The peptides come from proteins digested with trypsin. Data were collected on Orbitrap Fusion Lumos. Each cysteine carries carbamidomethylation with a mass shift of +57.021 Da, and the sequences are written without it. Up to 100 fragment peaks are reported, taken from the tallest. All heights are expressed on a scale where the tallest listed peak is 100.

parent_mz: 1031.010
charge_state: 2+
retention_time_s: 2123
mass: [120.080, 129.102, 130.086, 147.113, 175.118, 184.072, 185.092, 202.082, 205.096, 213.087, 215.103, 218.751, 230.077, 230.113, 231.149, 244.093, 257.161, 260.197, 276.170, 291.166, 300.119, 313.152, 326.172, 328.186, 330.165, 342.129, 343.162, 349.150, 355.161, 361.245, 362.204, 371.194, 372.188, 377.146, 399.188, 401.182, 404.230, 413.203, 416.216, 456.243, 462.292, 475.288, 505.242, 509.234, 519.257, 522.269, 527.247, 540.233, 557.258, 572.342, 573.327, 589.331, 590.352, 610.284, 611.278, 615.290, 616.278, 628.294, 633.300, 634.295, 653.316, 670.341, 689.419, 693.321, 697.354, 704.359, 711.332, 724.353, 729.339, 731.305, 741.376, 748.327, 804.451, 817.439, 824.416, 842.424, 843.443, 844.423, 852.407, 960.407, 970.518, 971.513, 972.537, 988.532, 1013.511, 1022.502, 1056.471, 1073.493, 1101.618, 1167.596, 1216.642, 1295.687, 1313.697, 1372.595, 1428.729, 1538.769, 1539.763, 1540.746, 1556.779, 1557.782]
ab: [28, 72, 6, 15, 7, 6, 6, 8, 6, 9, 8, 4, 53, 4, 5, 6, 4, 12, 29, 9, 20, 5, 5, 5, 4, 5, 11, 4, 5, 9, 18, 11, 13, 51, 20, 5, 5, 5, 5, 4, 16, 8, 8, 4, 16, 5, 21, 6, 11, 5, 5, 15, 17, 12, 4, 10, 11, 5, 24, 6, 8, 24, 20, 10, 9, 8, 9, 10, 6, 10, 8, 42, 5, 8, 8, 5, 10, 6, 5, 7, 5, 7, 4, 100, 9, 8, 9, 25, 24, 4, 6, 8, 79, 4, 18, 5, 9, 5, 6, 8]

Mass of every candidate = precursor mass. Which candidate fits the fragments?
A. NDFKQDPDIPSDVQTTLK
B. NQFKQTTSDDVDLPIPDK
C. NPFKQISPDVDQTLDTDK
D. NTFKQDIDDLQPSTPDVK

NDFKQDPDIPSDVQTTLK, choice A. Per candidate, the matched b and y ions number 21 for A, 1 for B, 1 for C and 1 for D.

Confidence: 0.99
Marked peaks: y1 (147.113); y2 (260.197); y3 (361.245); y4 (462.292); y5 (590.352); y6 (689.419); y7 (804.451); y9 (988.532); y10 (1101.618); y11 (1216.642); y12 (1313.697); y13 (1428.729); y14 (1556.779); b2 (230.077); b3 (377.146); b4 (505.242); b5 (633.300); b6 (748.327); b8 (960.407); b9 (1073.493); b12 (1372.595); y1-H2O (129.102); y1-NH3 (130.086); y5-H2O (572.342); y5-NH3 (573.327); y9-H2O (970.518); y9-NH3 (971.513); y12-H2O (1295.687); y14-H2O (1538.769); y14-NH3 (1539.763); b5-H2O (615.290); b5-NH3 (616.278); b6-NH3 (731.305); b9-NH3 (1056.471); a2 (202.082); a3 (349.150); prec-NH3 2+ (1022.502); internal-PS (185.092); internal-DP (213.087); internal-DV (215.103); internal-QT (230.113); internal-QD (244.093); internal-KQ (257.161); internal-FK (276.170); internal-PSD (300.119); internal-PDI (326.172); internal-DVQ (343.162); internal-KQD (372.188); internal-PSDV (399.188); internal-FKQ (404.230); internal-DIPS (413.203); internal-DFKQ (519.257); internal-PSDVQ (527.247); internal-PSDVQT (628.294); imm(F) (120.080); y14 M+1 (1557.782)